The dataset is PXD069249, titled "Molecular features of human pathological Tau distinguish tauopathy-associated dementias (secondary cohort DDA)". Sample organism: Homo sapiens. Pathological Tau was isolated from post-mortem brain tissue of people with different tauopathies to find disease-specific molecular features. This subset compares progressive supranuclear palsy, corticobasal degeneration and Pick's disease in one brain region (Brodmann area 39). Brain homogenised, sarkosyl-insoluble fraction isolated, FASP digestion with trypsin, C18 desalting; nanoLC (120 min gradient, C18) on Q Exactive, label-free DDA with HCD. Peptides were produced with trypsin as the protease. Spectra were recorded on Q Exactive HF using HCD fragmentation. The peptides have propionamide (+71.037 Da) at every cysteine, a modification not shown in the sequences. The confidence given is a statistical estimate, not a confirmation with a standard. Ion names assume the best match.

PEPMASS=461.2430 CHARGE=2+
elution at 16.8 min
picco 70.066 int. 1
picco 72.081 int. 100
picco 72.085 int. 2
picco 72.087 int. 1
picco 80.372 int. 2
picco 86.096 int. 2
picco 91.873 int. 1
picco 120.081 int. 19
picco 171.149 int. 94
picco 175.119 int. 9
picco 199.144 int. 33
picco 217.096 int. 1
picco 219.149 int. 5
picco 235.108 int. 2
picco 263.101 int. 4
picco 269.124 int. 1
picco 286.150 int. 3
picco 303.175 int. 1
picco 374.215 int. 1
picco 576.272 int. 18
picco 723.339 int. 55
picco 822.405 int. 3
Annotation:
175.119: y1
303.175: y2
374.215: y3
576.272: y5
723.339: y6
822.405: y7
199.144: b2
286.150: y2-NH3
171.149: a2
235.108: int. FD-CO
263.101: int. FD
72.081: immonium V
120.081: immonium F
Putative peptide: VVFDSAQR
Reliability: 0.99
Molecular formula: C40H64N12O13; Mass error: -0.1 ppm; Bond coverage: 6 of 7; Protein: Acylamino-acid-releasing enzyme (APEH, P13798); Protein's organism: Homo sapiens; Measured neutral mass: 920.471 Da; Order taken from the database: D4-S5